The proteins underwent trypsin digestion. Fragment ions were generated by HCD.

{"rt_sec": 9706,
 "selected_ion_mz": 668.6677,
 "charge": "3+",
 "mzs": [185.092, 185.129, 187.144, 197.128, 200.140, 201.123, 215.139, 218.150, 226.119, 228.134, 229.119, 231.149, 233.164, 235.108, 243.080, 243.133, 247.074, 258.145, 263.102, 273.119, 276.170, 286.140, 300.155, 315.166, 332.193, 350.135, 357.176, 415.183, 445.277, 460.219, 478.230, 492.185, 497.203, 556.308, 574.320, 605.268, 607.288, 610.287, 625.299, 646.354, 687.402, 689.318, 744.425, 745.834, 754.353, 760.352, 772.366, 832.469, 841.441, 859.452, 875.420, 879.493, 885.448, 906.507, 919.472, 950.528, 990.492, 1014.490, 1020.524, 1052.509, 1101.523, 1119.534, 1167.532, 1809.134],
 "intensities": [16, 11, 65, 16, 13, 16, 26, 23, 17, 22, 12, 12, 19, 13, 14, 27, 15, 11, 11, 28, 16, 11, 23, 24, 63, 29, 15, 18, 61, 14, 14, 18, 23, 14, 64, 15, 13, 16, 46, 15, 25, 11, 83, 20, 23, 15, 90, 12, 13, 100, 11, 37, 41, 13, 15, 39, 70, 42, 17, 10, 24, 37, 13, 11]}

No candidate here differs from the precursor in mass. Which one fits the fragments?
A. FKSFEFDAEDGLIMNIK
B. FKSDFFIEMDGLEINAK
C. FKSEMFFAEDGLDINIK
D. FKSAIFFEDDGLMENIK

Choose B, FKSDFFIEMDGLEINAK. Tally of matched b and y ions: 1 for A, 15 for B, 1 for C and 2 for D.

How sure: 90%
Fragment assignments: y2-H2O (200.140), y2-NH3 (201.123), internal IE-CO (215.139), y2 (218.150), internal IN (228.134), internal DF-CO (235.108), internal IE (243.133), internal MD (247.074), internal DF (263.102), b2 (276.170), internal DGL (286.140), internal GLE (300.155), y3-NH3 (315.166), y3 (332.193), internal SDF (350.135), internal EIN (357.176), internal DGLE (415.183), y4 (445.277), b4-H2O (460.219), b4 (478.230), internal SDFF (497.203), y5-H2O (556.308), y5 (574.320), b5-H2O (607.288), b5 (625.299), y6 (687.402), y7 (744.425), b6-H2O (754.353), b6 (772.366), y8-H2O (841.441), y8 (859.452), b7 (885.448), y9 (990.492), b8 (1014.490), y10-H2O (1101.523), y10 (1119.534)